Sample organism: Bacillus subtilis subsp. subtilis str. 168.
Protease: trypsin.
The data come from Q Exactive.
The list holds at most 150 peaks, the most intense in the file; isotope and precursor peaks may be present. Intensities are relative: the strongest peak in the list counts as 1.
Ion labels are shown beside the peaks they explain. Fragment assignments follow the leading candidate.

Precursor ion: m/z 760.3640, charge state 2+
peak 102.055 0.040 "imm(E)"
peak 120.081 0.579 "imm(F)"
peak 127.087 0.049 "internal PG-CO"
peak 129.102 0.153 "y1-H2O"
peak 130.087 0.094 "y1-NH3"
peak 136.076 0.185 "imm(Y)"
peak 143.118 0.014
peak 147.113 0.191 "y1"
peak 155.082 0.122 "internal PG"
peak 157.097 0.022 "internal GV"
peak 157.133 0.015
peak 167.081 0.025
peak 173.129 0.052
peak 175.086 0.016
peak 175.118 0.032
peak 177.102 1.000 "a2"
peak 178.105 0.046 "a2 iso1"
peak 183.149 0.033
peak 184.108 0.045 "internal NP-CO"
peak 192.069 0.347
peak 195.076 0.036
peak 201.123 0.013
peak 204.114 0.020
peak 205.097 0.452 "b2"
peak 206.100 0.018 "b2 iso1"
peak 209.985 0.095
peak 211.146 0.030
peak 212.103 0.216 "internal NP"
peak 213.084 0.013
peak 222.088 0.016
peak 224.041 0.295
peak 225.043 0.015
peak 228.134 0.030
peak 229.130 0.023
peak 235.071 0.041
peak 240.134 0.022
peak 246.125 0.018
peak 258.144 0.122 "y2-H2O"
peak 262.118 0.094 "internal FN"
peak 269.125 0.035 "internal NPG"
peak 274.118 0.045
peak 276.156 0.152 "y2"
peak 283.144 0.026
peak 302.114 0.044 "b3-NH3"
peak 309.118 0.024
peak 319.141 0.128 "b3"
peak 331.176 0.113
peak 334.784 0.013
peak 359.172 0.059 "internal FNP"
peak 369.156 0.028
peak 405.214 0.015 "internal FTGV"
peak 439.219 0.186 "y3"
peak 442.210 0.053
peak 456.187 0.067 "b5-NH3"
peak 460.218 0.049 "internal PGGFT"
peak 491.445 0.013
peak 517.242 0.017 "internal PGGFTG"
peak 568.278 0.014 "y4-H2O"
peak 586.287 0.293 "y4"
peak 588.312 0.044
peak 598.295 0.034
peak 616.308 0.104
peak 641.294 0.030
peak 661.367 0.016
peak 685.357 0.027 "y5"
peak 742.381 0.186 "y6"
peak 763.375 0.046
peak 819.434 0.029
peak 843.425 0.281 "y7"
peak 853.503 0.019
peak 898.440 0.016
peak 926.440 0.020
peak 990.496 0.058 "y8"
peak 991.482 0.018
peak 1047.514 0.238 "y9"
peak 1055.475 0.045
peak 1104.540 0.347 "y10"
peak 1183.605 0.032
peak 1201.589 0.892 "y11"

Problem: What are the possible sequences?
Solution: GFNPGGFTGVFYEK (confidence 99%)